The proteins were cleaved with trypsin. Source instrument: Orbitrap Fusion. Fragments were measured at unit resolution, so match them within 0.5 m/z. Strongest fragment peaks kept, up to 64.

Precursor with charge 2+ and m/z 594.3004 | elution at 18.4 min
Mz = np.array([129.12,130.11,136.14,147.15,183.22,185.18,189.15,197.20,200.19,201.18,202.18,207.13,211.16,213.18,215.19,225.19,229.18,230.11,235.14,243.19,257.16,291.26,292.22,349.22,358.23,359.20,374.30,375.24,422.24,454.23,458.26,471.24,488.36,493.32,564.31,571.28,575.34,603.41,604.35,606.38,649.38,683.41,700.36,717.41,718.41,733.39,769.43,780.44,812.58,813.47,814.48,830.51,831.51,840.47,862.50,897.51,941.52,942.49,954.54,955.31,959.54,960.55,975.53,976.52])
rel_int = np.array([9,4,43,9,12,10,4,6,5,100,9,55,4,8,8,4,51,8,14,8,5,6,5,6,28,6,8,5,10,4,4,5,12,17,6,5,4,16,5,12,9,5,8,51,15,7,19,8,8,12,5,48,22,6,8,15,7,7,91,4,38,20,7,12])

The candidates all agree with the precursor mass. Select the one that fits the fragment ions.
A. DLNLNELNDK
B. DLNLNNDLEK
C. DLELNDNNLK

Option C: DLELNDNNLK. b and y ions matched to peaks: 4 for A, 3 for B and 12 for C.

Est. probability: 0.99
Peak labels: y1 +K = 147.15; y3 +NL = 374.30; y4 +N = 488.36; y5 +D = 603.41; y6 +N = 717.41; y7 +L = 830.51; y8 +E = 959.54; b2 +DL = 229.18; b3 +E = 358.23; y1-H2O = 129.12; y2-NH3 = 243.19; y7-H2O = 812.58; y7-NH3 = 813.47; y8-H2O = 941.52; b2-H2O = 211.16; b6-NH3 = 683.41; a2 = 201.18; y5 isotope = 604.35; y6 isotope = 718.41; y7 isotope = 831.51; y8 isotope = 960.55